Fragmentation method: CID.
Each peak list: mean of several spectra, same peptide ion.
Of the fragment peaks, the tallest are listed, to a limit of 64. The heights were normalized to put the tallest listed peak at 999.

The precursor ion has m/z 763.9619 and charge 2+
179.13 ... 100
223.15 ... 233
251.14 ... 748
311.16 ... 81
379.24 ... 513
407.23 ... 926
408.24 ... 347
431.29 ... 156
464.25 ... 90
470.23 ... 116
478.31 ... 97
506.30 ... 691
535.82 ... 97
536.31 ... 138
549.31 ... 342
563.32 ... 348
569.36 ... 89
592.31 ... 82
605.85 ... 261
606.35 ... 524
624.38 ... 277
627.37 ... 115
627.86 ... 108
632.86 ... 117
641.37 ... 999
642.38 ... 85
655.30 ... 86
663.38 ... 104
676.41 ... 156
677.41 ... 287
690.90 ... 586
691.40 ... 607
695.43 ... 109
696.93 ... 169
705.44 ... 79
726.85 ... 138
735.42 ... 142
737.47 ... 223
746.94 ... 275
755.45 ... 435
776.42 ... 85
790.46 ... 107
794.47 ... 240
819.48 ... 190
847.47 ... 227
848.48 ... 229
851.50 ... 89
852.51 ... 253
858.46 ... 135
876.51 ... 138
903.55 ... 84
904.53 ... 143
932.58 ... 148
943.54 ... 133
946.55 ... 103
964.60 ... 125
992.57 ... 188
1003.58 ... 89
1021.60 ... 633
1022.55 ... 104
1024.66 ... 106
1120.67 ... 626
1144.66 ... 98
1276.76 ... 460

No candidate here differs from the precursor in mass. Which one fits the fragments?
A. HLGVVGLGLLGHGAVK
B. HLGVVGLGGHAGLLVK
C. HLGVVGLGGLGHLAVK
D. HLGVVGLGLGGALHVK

Choice C (HLGVVGLGGLGHLAVK). b and y ions with a match: 15 for A, 17 for B, 20 for C and 17 for D.

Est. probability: 99%
Explained peaks: 223.15 (a2); 251.14 (b2); 379.24 (a4); 407.23 (b4); 408.24 (b4 13C); 478.31 (a5); 506.30 (b5); 549.31 (b12++); 563.32 (b6); 605.85 (b13++); 624.38 (y6); 641.37 (b14++); 676.41 (b7); 690.90 (b15++); 691.40 (b15++ 13C); 695.43 (y15++); 737.47 (y7); 755.45 (prec-NH3++); 790.46 (b9); 794.47 (y8); 851.50 (y9); 903.55 (b10); 964.60 (y10); 1021.60 (y11); 1120.67 (y12); 1276.76 (y14)